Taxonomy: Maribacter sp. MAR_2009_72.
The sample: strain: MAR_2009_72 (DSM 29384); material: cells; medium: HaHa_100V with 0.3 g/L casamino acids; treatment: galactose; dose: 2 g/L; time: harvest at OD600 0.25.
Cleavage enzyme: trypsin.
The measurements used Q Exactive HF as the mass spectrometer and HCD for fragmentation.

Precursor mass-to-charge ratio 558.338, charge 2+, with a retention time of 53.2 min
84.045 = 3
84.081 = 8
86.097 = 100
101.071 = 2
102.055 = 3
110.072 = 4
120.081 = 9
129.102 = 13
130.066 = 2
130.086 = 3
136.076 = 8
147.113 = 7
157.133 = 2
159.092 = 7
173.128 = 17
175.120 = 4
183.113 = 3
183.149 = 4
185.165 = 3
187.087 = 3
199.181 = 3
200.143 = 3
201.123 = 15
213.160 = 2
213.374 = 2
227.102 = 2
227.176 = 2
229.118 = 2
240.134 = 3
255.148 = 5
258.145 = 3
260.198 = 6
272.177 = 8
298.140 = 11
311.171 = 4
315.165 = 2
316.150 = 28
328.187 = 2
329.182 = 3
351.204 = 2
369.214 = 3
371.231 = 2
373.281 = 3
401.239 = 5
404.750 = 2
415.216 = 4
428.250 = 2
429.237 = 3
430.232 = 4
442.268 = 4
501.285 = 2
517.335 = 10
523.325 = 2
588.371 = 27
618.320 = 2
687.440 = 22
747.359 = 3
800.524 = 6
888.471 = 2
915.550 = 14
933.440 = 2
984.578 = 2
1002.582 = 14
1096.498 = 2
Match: ISDIVAGSILK 0.50; ISDLVAGSLLK 0.50
Leucine and isoleucine cannot be told apart here.
Marked peaks (best match): 84.081: immonium K-NH3 | 86.097: immonium L/I | 129.102: y1-H2O | 130.086: y1-NH3 | 147.113: y1 | 173.128: a2 | 183.113: b2-H2O | 185.165: int IV-CO | 199.181: int IL-CO | 201.123: b2 | 213.160: int IV | 227.176: int IL | 229.118: int DI | 240.134: int GSI-H2O | 258.145: int GSI | 260.198: y2 | 298.140: b3-H2O | 315.165: int VAGS | 316.150: b3 | 328.187: int DIV | 329.182: int AGSI | 371.231: int GSIL | 373.281: y3 | 401.239: a4 | 415.216: int SDIV | 429.237: b4 | 517.335: y5 | 588.371: y6 | 687.440: y7 | 800.524: y8 | 915.550: y9 | 984.578: y10-H2O | 1002.582: y10